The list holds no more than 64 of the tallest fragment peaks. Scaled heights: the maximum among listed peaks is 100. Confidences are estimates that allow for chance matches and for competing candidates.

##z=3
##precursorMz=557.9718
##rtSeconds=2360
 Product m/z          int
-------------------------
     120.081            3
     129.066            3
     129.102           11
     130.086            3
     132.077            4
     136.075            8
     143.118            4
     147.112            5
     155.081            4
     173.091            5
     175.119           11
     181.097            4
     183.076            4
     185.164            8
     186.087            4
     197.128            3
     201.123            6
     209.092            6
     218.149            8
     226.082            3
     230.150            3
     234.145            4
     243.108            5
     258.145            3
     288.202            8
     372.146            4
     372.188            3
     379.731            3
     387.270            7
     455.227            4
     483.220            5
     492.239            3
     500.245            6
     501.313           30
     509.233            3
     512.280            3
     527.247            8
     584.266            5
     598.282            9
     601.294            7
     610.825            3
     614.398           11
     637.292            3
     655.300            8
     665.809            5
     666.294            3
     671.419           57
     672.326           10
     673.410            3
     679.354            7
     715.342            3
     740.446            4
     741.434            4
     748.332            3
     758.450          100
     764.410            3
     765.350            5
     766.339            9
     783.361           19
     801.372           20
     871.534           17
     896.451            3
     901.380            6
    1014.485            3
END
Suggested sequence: Q[Deamidated]ATKDAGQISGLNVLR, 0.55 or QATKDAGQ[Deamidated]ISGLNVLR, 0.45
Source protein: Stress-70 protein, mitochondrial (HSPA9, P38646) | Residues: 203-218 | Species: Homo sapiens | Precursor neutral mass: 1670.894 Da
Peaks accounted for, taking the likeliest candidate: 758.450 y7, 671.419 y6, 501.313 y4, 801.372 b8, 783.361 b8-H2O, 871.534 y8, 614.398 y5, 175.119 y1, 598.282 b6-H2O, 527.247 b5-H2O, 655.300 b7-H2O, 288.202 y2, 387.270 y3, 201.123 internal IS, 173.091 a2, 186.087 internal GQ, 740.446 y7-H2O, 183.076 b2-H2O, 492.239 b10-H2O²⁺, 129.066 internal AG, 379.731 y7²⁺, 230.150 internal TK, 896.451 b9-H2O, 372.188 internal KDAG, 258.145 internal ISG

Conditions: This sample is of Homo sapiens origin. Enzymatic digestion was performed using trypsin. Fragmentation was carried out by HCD.